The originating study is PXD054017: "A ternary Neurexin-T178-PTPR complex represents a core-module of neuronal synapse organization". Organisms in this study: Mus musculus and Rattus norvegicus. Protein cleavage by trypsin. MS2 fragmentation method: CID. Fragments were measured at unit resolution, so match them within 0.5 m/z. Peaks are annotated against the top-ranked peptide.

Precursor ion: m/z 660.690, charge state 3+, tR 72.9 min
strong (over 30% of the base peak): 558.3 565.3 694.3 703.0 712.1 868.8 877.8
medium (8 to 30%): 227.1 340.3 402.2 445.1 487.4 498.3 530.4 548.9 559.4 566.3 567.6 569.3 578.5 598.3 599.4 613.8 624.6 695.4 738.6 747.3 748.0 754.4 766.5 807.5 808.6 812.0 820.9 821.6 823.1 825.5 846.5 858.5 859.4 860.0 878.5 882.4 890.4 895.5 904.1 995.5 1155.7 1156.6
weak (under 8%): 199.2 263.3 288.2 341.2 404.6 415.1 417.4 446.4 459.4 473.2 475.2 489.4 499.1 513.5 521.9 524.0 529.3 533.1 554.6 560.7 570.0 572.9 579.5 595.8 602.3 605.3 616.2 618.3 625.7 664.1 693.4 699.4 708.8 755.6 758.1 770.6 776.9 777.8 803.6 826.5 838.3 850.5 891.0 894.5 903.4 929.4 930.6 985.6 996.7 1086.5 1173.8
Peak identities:
- 288.2: y2 +IR
- 402.2: y3 +N
- 565.3: y4 +Y
- 694.3: y5 +E
- 995.5: y8 +TSL
- 498.3: y8 2+
- 613.8: y10 2+ +AC(cam)
- 712.1: y12 2+ +PV
- 747.3: y13 2+ +A
- 820.9: y14 2+ +F
- 877.8: y15 2+ +L
- 227.1: b2 +LL
- 340.3: b3 +L
- 487.4: b4 +F
- 558.3: b5 +A
- 754.4: b7 +PV
- 825.5: b8 +A
- 985.6: b9 +C(cam)
- 1086.5: b10 +T
- 903.4: b16 2+
- 569.3: y9-H2O 2+
- 703.0: y12-H2O 2+
- 812.0: y14-H2O 2+
- 199.2: a2
- 530.4: a5
- 578.5: y9 2+ or b11-H2O 2+
- 807.5: y6 or b8-H2O
- 559.4: b5 iso1
- 566.3: y4 iso1
- 695.4: y5 iso1
- 755.6: b7 iso1
- 996.7: y8 iso1
Suggested sequence: LLLFAPVAC(cam)TSLEYNIR
Reliability: 0.99
Runners-up: none
Elemental formula: C91H146N22O25S | Intensity explained: 54% | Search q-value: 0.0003 | Measured neutral mass: 1979.048 Da | Residues whose order the peaks leave open: P6-V7, S11-L12